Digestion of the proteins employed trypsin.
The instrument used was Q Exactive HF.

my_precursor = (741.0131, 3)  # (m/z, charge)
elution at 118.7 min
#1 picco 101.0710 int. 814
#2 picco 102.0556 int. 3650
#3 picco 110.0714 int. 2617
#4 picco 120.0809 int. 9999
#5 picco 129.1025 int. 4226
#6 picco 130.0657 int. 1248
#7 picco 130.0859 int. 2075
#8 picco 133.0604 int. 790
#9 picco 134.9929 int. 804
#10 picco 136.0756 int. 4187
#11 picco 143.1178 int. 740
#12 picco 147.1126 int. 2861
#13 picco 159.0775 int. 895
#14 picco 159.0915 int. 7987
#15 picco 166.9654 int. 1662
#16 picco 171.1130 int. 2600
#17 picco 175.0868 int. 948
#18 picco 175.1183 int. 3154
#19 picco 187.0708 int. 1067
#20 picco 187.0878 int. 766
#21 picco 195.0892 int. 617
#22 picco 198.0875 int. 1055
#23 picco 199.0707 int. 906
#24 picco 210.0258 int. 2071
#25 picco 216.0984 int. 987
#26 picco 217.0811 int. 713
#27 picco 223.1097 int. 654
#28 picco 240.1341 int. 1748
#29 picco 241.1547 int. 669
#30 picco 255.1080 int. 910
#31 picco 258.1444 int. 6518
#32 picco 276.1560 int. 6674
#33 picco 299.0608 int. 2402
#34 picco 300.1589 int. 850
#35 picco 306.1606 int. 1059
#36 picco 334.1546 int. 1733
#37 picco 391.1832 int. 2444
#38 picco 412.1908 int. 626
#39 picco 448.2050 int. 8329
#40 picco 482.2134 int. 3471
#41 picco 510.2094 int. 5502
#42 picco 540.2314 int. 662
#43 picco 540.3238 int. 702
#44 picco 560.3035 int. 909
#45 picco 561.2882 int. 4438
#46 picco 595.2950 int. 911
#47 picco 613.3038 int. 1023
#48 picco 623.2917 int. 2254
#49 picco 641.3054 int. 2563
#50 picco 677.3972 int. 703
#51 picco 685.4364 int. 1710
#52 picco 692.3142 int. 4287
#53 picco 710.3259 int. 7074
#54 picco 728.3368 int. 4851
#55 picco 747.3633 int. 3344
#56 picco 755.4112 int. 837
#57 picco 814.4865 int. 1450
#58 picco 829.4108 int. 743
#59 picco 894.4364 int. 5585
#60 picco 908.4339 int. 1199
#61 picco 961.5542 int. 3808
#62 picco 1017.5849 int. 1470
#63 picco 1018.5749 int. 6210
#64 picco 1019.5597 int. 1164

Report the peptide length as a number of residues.
20 residues.

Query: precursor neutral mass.
Mass (neutral) 2220.017 Da, computed as (m/z − 1.00728) × 3.

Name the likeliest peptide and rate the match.
EGFGHLSPTGNTEFWLGN(deam)EK - near certain, 99%

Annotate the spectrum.
| m/z | ion |
|---|---|
| 120.0809 | immonium F |
| 448.2050 | y4 |
| 159.0915 | immonium W |
| 710.3259 | b7-H2O |
| 276.1560 | y2 |
| 258.1444 | y2-H2O |
| 894.4364 | y7 |
| 510.2094 | b5-H2O |
| 728.3368 | b7 |
| 561.2882 | y5 |
| 129.1025 | y1-H2O |
| 102.0556 | a1 |
| 747.3633 | y6 |
| 147.1126 | y1 |
| 110.0714 | immonium H |
| 171.1130 | int(LG) |
| 641.3054 | b6 |
| 391.1832 | y3 |
| 623.2917 | b6-H2O |
| 130.0859 | y1-NH3 |
| 334.1546 | int(FW) |
| 130.0657 | y2-NH3^2+ |
| 908.4339 | b9-H2O |
| 187.0708 | b2 |
| 306.1606 | int(FW-CO) |
| 198.0875 | int(NT-H2O) |
| 216.0984 | int(NT) |
| 159.0775 | a2 |
| 187.0878 | y3-H2O^2+ |
| 143.1178 | int(LG-CO) |
| 195.0892 | int(GH) |